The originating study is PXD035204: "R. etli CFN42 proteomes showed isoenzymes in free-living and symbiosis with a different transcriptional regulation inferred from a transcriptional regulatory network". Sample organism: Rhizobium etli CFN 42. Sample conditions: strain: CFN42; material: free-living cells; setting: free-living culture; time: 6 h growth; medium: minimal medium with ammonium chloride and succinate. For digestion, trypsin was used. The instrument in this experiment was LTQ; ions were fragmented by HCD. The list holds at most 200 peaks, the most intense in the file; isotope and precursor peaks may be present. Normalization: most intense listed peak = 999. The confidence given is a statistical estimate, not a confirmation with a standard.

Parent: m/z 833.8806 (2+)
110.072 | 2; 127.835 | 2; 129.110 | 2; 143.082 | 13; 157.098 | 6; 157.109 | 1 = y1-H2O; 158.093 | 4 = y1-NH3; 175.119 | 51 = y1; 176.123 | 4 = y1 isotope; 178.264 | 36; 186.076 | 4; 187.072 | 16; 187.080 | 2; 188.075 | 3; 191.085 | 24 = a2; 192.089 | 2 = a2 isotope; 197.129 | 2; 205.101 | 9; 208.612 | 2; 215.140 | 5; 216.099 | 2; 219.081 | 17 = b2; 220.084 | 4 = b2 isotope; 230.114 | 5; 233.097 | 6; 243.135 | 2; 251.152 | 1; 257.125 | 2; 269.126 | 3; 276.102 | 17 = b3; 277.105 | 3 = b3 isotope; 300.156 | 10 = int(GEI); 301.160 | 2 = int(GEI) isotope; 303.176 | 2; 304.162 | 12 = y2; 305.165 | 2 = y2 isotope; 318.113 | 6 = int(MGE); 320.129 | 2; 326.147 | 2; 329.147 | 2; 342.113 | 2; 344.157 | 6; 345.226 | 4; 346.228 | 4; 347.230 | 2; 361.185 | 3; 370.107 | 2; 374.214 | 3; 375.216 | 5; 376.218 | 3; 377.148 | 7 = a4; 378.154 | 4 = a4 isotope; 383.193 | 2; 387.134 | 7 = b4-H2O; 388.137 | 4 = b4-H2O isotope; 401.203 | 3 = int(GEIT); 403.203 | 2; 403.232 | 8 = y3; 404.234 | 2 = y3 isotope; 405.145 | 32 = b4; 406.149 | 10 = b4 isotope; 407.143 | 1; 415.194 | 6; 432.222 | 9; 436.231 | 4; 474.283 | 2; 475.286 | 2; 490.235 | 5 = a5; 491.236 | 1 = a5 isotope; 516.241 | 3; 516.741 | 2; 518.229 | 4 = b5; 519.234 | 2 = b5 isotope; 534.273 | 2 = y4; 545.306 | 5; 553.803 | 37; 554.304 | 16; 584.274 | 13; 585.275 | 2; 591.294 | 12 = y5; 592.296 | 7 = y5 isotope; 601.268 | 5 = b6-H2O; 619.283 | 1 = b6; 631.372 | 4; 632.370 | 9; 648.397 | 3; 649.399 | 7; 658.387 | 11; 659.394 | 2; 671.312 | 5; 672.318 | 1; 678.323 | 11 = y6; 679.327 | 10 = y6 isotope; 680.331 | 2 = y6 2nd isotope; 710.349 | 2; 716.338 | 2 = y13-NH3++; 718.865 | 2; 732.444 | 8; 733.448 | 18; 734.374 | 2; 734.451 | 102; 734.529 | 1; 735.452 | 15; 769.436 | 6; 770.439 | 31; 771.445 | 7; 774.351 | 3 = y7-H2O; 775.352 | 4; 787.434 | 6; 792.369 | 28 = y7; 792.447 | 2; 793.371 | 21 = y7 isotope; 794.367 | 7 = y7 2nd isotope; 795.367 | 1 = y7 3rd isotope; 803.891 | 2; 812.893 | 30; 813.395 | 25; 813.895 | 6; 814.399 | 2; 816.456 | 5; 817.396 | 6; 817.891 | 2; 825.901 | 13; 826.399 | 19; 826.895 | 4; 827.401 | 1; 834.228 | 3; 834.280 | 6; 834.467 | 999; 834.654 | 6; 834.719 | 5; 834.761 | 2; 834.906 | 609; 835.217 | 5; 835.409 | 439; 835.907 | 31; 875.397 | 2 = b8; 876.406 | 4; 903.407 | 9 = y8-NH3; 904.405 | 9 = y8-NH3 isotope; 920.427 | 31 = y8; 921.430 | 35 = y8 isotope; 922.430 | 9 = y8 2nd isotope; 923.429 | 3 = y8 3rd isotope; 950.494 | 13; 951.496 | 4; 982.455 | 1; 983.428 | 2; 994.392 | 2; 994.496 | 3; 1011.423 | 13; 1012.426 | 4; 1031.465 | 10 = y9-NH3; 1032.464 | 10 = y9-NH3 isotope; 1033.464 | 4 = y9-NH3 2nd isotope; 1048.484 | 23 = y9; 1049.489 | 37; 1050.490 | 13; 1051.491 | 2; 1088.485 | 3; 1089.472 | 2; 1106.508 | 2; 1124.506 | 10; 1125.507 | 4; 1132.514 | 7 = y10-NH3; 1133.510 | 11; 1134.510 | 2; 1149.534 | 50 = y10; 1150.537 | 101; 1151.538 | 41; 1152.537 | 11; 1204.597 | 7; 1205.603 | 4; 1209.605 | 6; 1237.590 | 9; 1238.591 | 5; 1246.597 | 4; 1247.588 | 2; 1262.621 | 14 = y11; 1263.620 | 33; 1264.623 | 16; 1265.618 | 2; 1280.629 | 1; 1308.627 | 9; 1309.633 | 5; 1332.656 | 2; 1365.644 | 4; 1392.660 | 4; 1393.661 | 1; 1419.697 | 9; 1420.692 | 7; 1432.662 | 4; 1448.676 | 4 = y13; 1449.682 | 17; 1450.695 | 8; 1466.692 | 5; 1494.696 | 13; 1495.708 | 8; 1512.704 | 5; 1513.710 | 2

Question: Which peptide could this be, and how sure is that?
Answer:
1. SMGEITQQNSGMVER: confident

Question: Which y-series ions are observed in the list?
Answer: y1, y2, y3, y4, y5, y6, y7, y8, y9, y10, y11 and y13.

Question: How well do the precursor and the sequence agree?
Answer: The m/z should be 833.8798 in theory, so the error is +1.0 ppm.